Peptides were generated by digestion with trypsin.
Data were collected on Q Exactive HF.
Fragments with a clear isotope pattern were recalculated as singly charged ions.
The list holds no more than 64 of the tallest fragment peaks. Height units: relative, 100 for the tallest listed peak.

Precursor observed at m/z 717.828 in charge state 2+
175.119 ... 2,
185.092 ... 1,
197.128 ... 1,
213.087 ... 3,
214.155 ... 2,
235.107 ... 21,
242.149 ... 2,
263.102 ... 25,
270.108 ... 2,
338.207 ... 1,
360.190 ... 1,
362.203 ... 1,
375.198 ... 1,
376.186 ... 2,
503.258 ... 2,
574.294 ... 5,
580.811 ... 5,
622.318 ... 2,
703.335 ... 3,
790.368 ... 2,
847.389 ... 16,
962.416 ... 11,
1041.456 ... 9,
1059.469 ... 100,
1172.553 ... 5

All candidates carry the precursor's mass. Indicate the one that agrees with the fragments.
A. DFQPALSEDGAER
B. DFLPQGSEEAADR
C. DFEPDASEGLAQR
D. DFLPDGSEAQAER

The answer is DFLPDGSEAQAER, option D. Matches (b and y ions) = 4 for A, 6 for B, 3 for C and 12 for D.

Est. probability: 0.99
Assignments: 175.119 [y1+] | 375.198 [y3+] | 503.258 [y4+] | 574.294 [y5+] | 703.335 [y6+] | 790.368 [y7+] | 847.389 [y8+] | 962.416 [y9+] | 1059.469 [y10+] | 1172.553 [y11+] | 263.102 [b2+] | 376.186 [b3+] | 1041.456 [y10-H2O+] | 235.107 [a2+] | 185.092 [internal PD-CO] | 213.087 [internal PD] | 270.108 [internal PDG]